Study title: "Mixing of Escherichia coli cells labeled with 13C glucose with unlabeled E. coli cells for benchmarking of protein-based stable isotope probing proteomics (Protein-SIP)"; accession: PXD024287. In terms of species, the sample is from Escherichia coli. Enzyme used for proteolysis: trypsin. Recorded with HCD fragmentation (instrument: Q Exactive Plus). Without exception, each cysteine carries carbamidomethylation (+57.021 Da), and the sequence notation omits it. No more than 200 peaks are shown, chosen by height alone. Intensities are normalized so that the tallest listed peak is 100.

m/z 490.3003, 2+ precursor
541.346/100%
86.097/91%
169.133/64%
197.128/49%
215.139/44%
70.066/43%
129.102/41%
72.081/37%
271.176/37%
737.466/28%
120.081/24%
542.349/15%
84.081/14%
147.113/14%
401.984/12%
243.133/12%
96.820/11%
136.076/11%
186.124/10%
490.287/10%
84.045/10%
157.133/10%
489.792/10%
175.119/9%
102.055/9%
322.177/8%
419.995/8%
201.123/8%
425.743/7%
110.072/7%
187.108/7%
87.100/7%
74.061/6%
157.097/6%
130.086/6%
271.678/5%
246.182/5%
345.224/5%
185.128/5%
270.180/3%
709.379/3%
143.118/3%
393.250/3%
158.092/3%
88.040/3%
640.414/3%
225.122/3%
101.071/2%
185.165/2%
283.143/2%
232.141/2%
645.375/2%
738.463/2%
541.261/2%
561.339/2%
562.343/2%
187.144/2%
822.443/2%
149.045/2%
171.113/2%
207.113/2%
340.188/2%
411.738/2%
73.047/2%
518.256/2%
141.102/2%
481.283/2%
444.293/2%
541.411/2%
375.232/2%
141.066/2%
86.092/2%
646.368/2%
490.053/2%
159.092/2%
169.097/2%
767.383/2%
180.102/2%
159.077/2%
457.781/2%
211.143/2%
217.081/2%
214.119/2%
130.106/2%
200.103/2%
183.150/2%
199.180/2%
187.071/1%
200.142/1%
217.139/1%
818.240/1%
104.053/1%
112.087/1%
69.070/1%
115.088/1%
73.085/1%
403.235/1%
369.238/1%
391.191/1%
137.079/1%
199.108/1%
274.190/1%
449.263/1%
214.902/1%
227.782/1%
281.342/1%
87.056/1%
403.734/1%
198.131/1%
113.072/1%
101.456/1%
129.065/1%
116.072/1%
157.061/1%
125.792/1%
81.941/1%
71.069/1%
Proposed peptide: ELPVPVIGR (prob. 0.99)
Mass error: -0.2 ppm
Organism: Escherichia coli
Matched peaks:
imm(P): 70.07
imm(P)+i: 71.07
imm(V): 72.08
imm(V)+i: 73.09
imm(E-18): 84.05
imm(L/I): 86.10
imm(L/I)+i: 87.10
a1: 102.06
imm(R-17): 112.09
internal IG-28: 143.12
y1-17: 158.09
internal PV-28: 169.13
internal IG: 171.11
y1: 175.12
internal LP-28: 183.15
internal PV: 197.13
internal PV+i: 198.13
internal LP: 211.14
a2: 215.14
b2-18: 225.12
y2: 232.14
b2: 243.13
internal VIG: 270.18
y5(2+): 271.18
y5(2+)+i: 271.68
b3-18: 322.18
b3: 340.19
y3: 345.22
y7(2+): 369.24
internal PVPV: 393.25
y4: 444.29
y5: 541.35
y5+i: 542.35
y6: 640.41
y7: 737.47
y7+i: 738.46